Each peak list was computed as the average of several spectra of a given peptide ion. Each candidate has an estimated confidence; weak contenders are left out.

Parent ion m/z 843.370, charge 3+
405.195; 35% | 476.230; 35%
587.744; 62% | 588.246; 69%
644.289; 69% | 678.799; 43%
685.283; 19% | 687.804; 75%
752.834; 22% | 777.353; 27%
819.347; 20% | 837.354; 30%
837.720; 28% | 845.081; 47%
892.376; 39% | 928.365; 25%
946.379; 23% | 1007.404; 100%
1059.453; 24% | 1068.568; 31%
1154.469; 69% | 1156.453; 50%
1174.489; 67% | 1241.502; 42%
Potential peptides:
- DGFHEVSSSLDLSFDDDSVAEEK - high
Elemental formula: C107H158N26O45 | Intensity explained: 81% | Backbone bonds with an ion: 11 of 22
Peak labels: 405.195 [y3]; 476.230 [y4]; 587.744 [b11++]; 588.246 [b11++ M+1]; 644.289 [b12++]; 678.799 [b13-H2O++]; 685.283 [b6]; 687.804 [b13++]; 777.353 [y7]; 837.354 [p-H2O+++]; 892.376 [y8]; 928.365 [b9-H2O]; 946.379 [b9]; 1007.404 [y9]; 1059.453 [b10]; 1154.469 [y10]; 1174.489 [b11]; 1241.502 [y11]

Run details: The biological source of the sample is Zea mays. The fragments were produced by CID.